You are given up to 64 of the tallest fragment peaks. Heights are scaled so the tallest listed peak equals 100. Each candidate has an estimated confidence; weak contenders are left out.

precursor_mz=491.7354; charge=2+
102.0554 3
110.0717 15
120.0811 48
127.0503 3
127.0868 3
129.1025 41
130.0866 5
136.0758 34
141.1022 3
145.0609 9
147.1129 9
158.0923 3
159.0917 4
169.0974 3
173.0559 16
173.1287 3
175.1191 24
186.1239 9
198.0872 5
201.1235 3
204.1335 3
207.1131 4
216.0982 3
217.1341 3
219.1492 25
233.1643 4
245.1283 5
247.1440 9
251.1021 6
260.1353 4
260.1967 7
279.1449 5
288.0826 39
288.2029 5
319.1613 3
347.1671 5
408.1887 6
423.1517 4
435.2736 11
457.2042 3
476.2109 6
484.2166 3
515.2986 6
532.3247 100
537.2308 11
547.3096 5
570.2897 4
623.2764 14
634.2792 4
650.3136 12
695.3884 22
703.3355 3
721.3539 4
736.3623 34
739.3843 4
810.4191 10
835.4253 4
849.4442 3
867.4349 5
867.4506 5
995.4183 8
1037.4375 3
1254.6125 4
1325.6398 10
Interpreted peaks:
ion	m/z
y1	175.1191
y2	288.2029
y3	435.2736
y4	532.3247
y5	695.3884
y6	810.4191
y7	867.4349
b2	173.0559
b3	288.0826
y1-NH3	158.0923
y4-NH3	515.2986
a2	145.0609
internal PF-CO	217.1341
internal PF	245.1283
immonium F	120.0811
immonium Y	136.0758
Possible identities: {"N[+0.9840]GDYPFIR": "99%"}
PTMs: deamidation on N1; Formula: C45H63N11O14; Theoretical neutral mass: 981.4556 Da; Error: +0.7 ppm; Backbone bonds with an ion: 7 of 7; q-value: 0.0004; Protein: non-specific serine/threonine protein kinase (Tb05.26K5.430, Q57ZV8); Position in protein: 387-394; Protein's organism: Trypanosoma brucei; Observed mass: 981.456 Da; Residues whose order the peaks leave open: none

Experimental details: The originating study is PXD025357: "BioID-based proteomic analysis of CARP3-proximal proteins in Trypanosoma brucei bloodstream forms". This sample is of Trypanosoma brucei origin. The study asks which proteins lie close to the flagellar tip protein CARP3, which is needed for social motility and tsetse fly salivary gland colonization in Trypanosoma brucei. Experimental condition: material: cells; time: bloodstream form. The proteins had been digested by trypsin. The measurements were made on Q Exactive. Peaks come from MaxQuant's processed lists, in which most multiply charged fragments are given as 1+.